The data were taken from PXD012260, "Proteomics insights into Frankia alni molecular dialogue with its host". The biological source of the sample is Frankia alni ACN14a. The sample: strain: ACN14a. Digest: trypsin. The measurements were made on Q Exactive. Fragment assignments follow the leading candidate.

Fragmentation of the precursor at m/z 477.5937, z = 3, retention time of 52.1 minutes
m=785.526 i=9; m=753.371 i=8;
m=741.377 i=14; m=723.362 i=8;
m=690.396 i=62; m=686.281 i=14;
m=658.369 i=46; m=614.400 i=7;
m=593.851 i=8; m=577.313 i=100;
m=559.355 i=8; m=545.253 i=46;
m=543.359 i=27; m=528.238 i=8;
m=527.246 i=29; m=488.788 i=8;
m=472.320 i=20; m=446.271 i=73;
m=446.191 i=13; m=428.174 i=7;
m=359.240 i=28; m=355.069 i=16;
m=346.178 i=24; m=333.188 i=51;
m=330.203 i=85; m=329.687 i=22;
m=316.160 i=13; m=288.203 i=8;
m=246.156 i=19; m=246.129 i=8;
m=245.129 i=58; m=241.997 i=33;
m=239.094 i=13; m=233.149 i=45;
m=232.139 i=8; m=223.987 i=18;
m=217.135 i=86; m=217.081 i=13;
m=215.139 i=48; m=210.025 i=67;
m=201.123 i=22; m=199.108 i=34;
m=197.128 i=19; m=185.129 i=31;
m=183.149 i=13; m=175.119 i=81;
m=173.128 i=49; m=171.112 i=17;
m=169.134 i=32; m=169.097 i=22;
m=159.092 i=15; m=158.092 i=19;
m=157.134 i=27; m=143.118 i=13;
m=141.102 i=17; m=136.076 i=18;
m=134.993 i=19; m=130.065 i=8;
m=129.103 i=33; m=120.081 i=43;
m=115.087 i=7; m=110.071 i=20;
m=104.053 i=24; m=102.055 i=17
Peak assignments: 175.119 = y1 +R | 232.139 = y2 +G | 333.188 = y3 +T | 446.271 = y4 +L | 577.313 = y5 +M | 690.396 = y6 +I | 446.191 = b4 | 545.253 = b5 +V | 741.377 = b7 +PV | 158.092 = y1-NH3 | 316.160 = y3-NH3 | 428.174 = b4-H2O | 527.246 = b5-H2O | 723.362 = b7-H2O | 346.178 = int MLT | 102.055 = immonium E | 104.053 = immonium M
First choice: QTSEVPVIMLTGR
Confidence: 0.99
Close rivals: -
Modifications: none
Monoisotopic mass: 1429.7599 Da
Bond coverage: 8 of 12
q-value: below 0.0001
Source protein: Two-component system response regulator (FRAAL6583, Q0RBI0)
Protein's organism: Frankia alni
Observed mass: 1429.759 Da
Order taken from the database: Q1-E4, P6-V7
Likely co-fragmented peptide: EGEMKEIAALIAR (3+, m/z 477.59): 246.156 = y2 | 359.240 = y3 | 472.320 = y4 | 543.359 = y5 | 614.400 = y6